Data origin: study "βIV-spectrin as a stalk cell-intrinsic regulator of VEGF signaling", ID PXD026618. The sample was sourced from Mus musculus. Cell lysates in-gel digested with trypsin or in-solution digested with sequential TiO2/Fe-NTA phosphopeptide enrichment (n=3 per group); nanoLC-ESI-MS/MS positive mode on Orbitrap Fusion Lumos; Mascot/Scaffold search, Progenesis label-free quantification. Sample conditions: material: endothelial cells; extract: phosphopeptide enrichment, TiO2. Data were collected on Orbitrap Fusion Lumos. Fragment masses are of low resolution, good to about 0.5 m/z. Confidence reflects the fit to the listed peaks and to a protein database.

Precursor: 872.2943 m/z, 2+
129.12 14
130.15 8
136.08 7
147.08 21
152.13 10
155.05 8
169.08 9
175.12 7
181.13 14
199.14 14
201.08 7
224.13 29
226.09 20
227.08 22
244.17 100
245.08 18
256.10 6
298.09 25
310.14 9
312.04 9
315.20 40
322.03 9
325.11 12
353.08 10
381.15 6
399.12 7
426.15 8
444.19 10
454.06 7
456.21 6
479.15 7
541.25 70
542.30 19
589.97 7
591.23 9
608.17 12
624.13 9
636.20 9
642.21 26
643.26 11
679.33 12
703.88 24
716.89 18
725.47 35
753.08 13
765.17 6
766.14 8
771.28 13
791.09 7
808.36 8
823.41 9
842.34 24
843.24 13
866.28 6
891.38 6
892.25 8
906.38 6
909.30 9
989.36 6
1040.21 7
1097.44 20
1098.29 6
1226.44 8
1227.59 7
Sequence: T(ph)AS(ph)EGS(ph)EAETPEAPK
Posterior probability: 98%
Not ruled out: nothing close
Calculated monoisotopic mass: 1742.5726 Da; Mass error: +0.8 ppm; Matched intensity: 54%; Backbone bonds with an ion: 8 of 14; Protein's organism: Mus musculus; Measured neutral mass: 1742.574 Da; Order not shown by the fragments: T1-E7
Fragment matches: 129.12 y1-H2O | 147.08 y1 | 155.05 b2-H3PO4 | 226.09 y2-H2O | 227.08 y2-NH3 | 244.17 y2 | 298.09 y3-NH3 | 315.20 y3 | 322.03 b3-H3PO4 | 426.15 y4-H2O | 444.19 y4 | 541.25 y5 | 542.30 y5 13C | 642.21 y6 | 643.26 y6 13C | 771.28 y7 | 823.41 precursor-H3PO4^2+ | 842.34 y8 | 843.24 y8 13C | 1097.44 y11-H3PO4 | 1098.29 y11-H3PO4 13C | 1226.44 y12-H3PO4 | 1227.59 y12-H3PO4 13C